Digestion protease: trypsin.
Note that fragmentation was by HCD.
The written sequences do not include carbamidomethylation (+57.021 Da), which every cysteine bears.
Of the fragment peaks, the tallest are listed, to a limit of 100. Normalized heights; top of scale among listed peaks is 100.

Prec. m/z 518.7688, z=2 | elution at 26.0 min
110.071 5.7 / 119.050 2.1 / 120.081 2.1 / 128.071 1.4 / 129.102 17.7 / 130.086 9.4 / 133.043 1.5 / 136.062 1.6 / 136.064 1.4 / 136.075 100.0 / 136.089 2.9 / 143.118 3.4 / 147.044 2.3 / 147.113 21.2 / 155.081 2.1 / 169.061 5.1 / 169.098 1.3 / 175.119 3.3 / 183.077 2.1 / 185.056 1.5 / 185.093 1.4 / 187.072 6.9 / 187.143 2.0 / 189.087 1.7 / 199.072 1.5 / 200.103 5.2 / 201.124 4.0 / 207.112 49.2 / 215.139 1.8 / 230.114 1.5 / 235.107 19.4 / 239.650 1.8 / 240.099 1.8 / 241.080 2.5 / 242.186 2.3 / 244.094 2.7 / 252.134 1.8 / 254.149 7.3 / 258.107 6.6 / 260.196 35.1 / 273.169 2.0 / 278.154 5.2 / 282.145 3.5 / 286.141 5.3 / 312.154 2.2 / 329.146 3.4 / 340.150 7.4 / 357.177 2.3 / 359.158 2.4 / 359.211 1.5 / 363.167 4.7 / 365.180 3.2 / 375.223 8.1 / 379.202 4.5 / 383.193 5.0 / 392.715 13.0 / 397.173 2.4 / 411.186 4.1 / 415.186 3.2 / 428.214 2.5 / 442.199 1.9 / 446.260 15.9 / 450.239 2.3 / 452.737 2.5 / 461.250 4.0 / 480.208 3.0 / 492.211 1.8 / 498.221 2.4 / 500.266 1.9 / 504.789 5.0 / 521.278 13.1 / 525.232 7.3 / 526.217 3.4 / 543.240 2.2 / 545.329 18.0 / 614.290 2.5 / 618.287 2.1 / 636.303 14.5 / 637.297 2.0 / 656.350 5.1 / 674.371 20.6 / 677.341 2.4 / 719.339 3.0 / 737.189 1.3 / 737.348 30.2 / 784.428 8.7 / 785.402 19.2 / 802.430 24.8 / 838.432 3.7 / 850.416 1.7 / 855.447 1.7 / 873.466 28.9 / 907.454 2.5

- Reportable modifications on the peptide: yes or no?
  The answer is no.

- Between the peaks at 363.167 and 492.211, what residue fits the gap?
  The distance between the peaks is 129.044, which fits the residue mass of glutamate (E), 129.043.

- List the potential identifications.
  YAQEVADLK, 0.99

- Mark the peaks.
  y(1) (147.113); y(2) (260.196); y(3) (375.223); y(4) (446.260); y(5) (545.329); y(5)++ (273.169); y(6) (674.371); y(7) (802.430); y(8) (873.466); b(2) (235.107); b(3) (363.167); b(4) (492.211); y(1)-H2O (129.102); y(1)-NH3 (130.086); y(2)-H2O (242.186); y(7)-NH3 (785.402); y(7)-H2O++ (392.715); a(2) (207.112); int(AQ) (200.103); int(QE-CO) (230.114); int(QE-H2O) (240.099); int(QE) (258.107); int(VAD) (286.141); int(AQE) (329.146); int(QEV) (357.177); int(AQEV) (428.214); imm. Y (136.075)
Likely interfering peptide: EGITDAATMK [z=2] - b(2) (187.072); y(2) (278.154); y(3) (379.202); y(4) (450.239); y(5) (521.278); y(6) (636.303); y(7) (737.348); y(9) (907.454)